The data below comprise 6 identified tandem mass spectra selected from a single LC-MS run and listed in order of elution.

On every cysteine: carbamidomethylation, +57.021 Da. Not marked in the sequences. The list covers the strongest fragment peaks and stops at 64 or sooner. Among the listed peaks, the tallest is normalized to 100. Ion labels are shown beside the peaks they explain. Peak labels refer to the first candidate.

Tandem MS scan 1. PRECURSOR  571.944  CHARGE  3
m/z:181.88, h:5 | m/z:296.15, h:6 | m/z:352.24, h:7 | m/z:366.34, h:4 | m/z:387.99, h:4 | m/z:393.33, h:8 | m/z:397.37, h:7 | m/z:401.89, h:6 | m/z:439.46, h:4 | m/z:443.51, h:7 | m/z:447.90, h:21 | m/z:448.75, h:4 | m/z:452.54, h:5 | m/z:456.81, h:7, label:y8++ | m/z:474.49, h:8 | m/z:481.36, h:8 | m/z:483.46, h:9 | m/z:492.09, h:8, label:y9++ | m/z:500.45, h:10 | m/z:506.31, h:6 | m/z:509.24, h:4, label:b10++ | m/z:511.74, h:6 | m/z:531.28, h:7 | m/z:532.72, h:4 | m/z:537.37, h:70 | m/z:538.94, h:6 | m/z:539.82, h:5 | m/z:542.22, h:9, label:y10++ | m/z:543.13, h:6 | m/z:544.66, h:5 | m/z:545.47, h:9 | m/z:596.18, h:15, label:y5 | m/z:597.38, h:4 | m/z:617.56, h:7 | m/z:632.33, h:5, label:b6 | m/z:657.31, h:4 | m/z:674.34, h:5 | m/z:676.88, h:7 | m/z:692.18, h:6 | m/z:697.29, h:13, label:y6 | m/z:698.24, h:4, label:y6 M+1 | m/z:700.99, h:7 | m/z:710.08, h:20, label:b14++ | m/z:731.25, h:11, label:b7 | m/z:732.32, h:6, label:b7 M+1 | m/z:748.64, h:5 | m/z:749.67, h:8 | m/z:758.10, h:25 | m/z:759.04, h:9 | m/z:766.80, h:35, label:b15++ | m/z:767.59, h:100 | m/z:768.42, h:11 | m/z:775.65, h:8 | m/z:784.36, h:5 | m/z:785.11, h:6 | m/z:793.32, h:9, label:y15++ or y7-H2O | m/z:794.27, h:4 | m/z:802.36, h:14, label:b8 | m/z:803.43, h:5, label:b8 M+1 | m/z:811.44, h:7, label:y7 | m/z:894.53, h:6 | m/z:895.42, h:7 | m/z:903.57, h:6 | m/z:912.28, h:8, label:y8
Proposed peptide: KQGFGNVATNTDGKNY
Conf.: 99%
Matched intensity: 27% | From protein: Fibrinogen beta chain (FGB, P02675) | Neutral mass: 1712.810 Da

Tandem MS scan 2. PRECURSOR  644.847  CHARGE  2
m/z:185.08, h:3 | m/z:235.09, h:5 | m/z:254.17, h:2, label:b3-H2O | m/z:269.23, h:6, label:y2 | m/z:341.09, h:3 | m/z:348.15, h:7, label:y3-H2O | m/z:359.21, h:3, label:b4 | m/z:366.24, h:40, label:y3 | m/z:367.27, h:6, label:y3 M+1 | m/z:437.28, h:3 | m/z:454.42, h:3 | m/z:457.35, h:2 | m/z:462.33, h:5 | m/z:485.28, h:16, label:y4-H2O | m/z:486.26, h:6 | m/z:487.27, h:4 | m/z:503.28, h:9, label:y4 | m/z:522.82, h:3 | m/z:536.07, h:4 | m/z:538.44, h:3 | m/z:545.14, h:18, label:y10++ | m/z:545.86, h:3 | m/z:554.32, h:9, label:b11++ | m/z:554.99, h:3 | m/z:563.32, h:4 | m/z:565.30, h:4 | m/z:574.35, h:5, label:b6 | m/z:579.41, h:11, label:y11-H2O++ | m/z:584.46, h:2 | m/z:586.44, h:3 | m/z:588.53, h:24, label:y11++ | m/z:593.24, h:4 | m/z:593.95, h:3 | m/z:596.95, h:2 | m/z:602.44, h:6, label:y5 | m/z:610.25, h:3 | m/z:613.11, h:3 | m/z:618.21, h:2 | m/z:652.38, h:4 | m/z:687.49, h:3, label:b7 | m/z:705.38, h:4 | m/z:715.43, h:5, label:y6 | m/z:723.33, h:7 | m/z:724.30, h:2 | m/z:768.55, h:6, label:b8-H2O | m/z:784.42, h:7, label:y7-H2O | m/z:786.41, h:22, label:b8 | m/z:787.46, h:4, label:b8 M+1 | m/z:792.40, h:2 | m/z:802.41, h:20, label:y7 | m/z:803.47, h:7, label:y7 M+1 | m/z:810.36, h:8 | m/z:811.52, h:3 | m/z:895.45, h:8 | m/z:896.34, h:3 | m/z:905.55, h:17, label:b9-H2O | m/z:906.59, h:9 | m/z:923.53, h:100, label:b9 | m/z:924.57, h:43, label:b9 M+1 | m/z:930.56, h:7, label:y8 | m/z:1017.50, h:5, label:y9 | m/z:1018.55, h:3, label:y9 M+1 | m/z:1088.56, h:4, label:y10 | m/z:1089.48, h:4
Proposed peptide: ISASKSIVHPSY
Conf.: 99%
Matched intensity: 76% | From protein: Serine protease 1 (PRSS1, P00760) | Neutral mass: 1287.679 Da

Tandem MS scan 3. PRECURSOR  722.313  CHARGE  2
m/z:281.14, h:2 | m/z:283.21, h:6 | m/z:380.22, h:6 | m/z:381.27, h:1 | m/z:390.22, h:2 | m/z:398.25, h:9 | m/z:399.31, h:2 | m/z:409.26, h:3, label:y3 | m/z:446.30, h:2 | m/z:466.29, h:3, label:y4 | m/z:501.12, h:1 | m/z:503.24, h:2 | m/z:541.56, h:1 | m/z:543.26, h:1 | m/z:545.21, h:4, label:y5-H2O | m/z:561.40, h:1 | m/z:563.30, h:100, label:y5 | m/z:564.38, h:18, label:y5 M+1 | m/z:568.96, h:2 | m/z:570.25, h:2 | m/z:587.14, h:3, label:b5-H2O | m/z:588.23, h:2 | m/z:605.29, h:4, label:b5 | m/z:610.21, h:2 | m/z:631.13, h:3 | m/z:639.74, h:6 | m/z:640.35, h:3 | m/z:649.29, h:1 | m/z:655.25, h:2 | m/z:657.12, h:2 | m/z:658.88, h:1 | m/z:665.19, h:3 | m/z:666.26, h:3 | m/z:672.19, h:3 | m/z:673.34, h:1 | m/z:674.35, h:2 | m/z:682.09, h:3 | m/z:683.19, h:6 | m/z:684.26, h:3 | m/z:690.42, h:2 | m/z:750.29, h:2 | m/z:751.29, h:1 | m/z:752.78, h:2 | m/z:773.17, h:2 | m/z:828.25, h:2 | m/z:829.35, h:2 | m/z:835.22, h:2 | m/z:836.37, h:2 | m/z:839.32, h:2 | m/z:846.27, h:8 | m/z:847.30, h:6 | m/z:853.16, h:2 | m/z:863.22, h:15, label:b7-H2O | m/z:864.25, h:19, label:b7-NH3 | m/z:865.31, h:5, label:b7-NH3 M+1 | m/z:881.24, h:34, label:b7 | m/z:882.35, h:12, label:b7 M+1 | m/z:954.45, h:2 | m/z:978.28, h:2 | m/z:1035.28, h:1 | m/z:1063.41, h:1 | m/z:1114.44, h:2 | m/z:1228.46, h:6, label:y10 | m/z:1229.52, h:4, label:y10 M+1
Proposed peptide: SQNCDIYPGKDF
Conf.: 98%
Matched intensity: 64% | From protein: Kininogen-1 (KNG1, P01042) | Neutral mass: 1442.611 Da

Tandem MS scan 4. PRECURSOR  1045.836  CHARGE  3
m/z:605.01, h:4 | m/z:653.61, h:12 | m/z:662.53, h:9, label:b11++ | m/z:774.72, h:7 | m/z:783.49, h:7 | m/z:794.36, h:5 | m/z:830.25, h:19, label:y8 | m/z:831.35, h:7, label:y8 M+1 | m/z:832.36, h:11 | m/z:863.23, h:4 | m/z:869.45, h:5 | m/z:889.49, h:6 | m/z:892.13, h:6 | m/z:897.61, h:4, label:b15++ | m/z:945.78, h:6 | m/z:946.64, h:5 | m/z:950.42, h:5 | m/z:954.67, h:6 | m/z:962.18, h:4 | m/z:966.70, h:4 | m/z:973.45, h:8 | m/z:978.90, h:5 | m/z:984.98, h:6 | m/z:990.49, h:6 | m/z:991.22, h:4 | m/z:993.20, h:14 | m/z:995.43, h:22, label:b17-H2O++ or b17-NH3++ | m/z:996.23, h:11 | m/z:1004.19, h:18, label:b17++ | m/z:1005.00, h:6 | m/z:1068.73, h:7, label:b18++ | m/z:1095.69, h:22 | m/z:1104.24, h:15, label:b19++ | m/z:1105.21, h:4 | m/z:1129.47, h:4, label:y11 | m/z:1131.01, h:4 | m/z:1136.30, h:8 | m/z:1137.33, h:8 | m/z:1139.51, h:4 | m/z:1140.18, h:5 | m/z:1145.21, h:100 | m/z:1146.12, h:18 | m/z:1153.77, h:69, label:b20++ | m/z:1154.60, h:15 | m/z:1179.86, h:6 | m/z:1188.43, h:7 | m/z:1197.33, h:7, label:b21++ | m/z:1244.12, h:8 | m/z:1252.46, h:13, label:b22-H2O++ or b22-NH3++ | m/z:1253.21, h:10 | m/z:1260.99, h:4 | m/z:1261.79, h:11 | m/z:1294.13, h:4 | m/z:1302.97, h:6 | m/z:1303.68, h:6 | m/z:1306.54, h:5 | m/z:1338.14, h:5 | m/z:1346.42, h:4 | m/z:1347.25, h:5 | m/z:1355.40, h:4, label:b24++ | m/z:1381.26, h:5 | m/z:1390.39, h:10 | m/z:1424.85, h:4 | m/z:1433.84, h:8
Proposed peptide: QQERPIRNSVDELNNNVEAVSQTSSSSF
Conf.: 90%
Matched intensity: 31% | From protein: Fibrinogen beta chain (FGB, P02675) | Neutral mass: 3134.486 Da

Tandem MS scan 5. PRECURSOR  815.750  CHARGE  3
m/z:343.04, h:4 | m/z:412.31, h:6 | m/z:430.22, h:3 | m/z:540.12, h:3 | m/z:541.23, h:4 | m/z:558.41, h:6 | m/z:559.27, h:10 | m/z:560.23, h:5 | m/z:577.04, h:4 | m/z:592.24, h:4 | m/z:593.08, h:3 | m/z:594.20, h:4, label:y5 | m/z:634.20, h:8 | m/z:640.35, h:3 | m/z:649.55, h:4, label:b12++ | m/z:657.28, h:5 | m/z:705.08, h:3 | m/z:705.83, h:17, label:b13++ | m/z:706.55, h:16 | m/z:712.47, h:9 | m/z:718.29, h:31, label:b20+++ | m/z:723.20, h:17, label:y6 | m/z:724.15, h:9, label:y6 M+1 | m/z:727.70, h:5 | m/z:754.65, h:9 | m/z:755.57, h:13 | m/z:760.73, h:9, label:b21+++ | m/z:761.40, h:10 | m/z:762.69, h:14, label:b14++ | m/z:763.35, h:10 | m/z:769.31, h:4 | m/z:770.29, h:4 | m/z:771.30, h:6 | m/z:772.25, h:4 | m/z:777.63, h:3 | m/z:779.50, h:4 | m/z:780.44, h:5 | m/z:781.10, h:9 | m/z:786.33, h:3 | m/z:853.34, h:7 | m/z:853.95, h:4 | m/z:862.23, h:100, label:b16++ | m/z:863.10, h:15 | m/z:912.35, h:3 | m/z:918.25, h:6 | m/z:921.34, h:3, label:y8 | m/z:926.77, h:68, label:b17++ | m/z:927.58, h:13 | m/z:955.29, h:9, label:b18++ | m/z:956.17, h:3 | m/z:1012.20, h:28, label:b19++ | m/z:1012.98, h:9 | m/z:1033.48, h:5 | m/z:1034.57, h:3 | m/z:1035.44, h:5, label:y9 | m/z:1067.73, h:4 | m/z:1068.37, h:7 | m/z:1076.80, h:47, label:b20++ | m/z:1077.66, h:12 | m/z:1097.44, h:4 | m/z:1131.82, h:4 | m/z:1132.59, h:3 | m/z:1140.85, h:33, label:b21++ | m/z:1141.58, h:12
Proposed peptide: KSGIQVRLGEDNINVVEGNEQF
Conf.: 99%
Matched intensity: 57% | From protein: Serine protease 1 (PRSS1, P00760) | Neutral mass: 2444.228 Da

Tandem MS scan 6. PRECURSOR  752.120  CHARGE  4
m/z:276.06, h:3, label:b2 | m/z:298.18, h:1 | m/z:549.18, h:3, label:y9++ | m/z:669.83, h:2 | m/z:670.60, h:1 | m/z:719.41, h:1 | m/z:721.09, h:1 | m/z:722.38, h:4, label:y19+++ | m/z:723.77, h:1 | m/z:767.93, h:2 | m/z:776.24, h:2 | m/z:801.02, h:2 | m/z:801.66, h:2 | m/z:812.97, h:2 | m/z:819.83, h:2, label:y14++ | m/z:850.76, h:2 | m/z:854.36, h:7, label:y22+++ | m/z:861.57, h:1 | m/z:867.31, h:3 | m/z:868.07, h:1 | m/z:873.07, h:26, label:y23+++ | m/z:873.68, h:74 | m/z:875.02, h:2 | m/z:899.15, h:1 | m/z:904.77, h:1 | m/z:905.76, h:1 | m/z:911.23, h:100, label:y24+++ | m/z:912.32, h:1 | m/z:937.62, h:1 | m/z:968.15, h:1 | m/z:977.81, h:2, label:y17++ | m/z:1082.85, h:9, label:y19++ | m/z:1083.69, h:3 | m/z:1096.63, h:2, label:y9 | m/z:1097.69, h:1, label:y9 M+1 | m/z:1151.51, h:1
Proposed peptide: DCLGCVHPISTQSPDLEPILRHGIQY
Conf.: 99%
Matched intensity: 59% | From protein: Kininogen-1 (KNG1, P01042) | Neutral mass: 3004.451 Da

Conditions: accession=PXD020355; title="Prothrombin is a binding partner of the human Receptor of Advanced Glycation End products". Sample origin: Homo sapiens. Pull-down from human plasma with the RAGE ectodomain, SDS-PAGE, in-gel reduction/alkylation, sequential trypsin then chymotrypsin digestion; nanoLC on a C18 PepMap column, LTQ-Orbitrap XL, positive ESI, DDA with top-9 CID. The sample: material: plasma; extract: pull-down eluate, SDS-PAGE gel band, trypsin and chymotrypsin in-gel digest; fraction: gel spot 38. Digestion of the proteins employed chymotrypsin. Fragmentation | CID. Fragment masses are of low resolution, good to about 0.5 m/z.